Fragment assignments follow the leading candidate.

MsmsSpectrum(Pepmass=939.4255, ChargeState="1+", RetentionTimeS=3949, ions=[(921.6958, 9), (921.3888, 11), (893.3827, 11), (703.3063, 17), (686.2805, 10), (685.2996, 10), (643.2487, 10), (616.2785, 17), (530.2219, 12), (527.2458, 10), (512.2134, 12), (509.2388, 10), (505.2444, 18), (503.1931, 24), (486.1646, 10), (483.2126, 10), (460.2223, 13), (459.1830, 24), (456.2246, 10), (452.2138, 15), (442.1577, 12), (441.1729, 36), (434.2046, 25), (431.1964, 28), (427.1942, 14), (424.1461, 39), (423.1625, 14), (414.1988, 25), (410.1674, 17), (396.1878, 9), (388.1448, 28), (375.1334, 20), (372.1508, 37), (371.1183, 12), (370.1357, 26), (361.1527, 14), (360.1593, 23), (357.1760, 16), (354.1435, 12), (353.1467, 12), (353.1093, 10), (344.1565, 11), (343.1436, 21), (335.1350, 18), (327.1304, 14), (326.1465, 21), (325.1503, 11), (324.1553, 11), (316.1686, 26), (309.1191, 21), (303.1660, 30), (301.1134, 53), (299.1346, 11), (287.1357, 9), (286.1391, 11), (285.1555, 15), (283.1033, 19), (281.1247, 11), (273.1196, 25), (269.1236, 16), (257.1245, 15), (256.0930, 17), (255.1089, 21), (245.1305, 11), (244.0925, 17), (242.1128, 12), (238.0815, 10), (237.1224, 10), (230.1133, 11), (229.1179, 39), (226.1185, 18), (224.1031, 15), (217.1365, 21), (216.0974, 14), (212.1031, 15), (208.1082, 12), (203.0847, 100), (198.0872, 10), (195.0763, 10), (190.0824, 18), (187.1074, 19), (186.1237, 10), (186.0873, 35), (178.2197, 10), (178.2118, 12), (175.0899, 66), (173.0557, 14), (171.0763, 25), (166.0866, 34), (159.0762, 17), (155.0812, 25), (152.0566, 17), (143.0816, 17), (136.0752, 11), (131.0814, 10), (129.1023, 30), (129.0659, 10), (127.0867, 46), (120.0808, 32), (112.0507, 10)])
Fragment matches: y1+ +F 166.0866, y2+ +A 237.1224, y3+ +S 324.1553, y4+ +Q 452.2138, y5+ +G 509.2388, b2+ +AM 203.0847, b3+ +I 316.1686, b4+ +D 431.1964, b6+ +GQ 616.2785, b7+ +S 703.3063, y4-H2O+ 434.2046, b7-H2O+ 685.2996, b7-NH3+ 686.2805, a2+ 175.0899, int. GQS-H2O 255.1089, int. QSA-H2O 269.1236, int. GQS 273.1196, int. IDG 286.1391, int. QSA 287.1357, int. DGQ 301.1134, int. GQSA 344.1565, int. MID 360.1593, int. DGQS 388.1448, int. IDGQ 414.1988, imm F 120.0808
Putative IDs:
- AMIDGQSAF 99%
Modified residues: none
Chemical formula: C40H62N10O14S
Explained intensity: 33%
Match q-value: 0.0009
Residues the ladder does not order: A1-M2

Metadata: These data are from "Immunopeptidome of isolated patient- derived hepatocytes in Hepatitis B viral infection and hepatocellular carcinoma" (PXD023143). Organism(s): Homo sapiens. Sample conditions: extract: HLA-I bound peptides (immunoprecipitation). The peptides were analyzed without enzymatic digestion. The peptide ions were fragmented by HCD; the mass spectrometer was Orbitrap Fusion Lumos.